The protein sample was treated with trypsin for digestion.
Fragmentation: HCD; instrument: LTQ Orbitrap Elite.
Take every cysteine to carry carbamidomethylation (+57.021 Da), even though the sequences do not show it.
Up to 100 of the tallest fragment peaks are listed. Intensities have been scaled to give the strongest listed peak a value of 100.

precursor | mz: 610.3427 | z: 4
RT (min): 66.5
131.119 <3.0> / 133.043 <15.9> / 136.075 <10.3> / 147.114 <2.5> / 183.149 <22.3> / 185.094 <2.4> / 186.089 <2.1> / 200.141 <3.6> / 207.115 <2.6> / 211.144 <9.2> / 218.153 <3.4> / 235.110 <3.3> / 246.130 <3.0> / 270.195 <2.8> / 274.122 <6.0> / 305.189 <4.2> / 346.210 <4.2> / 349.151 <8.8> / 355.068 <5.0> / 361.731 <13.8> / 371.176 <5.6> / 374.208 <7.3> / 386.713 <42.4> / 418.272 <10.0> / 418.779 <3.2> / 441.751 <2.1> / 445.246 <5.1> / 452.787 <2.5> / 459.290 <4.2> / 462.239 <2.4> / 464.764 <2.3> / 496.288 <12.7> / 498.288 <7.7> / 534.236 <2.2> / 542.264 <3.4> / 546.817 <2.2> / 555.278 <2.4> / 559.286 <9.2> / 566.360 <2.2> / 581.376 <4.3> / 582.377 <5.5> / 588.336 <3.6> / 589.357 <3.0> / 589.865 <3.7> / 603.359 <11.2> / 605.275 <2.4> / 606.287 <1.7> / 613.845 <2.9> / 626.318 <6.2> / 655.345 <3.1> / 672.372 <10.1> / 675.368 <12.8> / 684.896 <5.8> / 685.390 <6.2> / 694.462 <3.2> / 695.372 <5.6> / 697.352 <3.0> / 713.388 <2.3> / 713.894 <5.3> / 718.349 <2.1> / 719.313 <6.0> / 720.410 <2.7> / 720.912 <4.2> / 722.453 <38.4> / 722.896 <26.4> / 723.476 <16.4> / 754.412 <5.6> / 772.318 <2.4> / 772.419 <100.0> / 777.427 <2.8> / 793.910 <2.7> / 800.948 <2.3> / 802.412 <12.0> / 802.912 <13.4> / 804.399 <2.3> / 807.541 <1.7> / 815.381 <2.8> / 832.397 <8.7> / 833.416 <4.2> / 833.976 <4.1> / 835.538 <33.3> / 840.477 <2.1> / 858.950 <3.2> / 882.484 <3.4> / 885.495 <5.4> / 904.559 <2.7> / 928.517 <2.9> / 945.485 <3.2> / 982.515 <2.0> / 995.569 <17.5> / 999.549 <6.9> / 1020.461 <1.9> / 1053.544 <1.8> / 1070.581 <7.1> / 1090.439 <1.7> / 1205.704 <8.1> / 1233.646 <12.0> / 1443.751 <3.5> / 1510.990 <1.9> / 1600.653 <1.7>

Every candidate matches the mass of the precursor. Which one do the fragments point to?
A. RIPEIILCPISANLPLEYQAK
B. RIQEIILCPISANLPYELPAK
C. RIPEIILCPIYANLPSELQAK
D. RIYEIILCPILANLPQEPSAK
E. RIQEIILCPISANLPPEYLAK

Option C, RIPEIILCPIYANLPSELQAK. Counting the matched b and y ions gives 18 for A, 3 for B, 31 for C, 4 for D and 3 for E.

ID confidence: 99%
What each peak is:
133.043 → imm C(cam)
136.075 → imm Y
147.114 → y1
183.149 → int IP-CO
211.144 → int IP
218.153 → y2
270.195 → b2
274.122 → int LC
305.189 → b5^2
346.210 → y3
349.151 → int YAN
361.731 → b6^2
371.176 → int LCP
374.208 → int PIY
386.713 → y7^2
418.272 → b7^2
445.246 → int PIYA
459.290 → y4
496.288 → b4
498.288 → b8^2
534.236 → int CPIY
546.817 → b9^2
555.278 → int PSELQ
559.286 → int PIYAN
588.336 → y5
603.359 → b10^2
626.318 → int PSELQA
672.372 → int PIYANL
675.368 → y6
684.896 → b11^2
694.462 → a6
713.388 → y13-H2O^2
720.410 → b12^2
720.912 → b12^2+i
722.453 → b6
754.412 → y7-H2O
772.419 → y7
777.427 → b13^2
802.412 → y14^2
802.912 → y14^2+i
807.541 → a7
833.976 → b14^2
835.538 → b7
858.950 → y15^2
882.484 → b15^2
885.495 → y8
982.515 → y9-NH3
995.569 → b8
999.549 → y9
1053.544 → y10-NH3
1070.581 → y10
1205.704 → b10
1233.646 → y11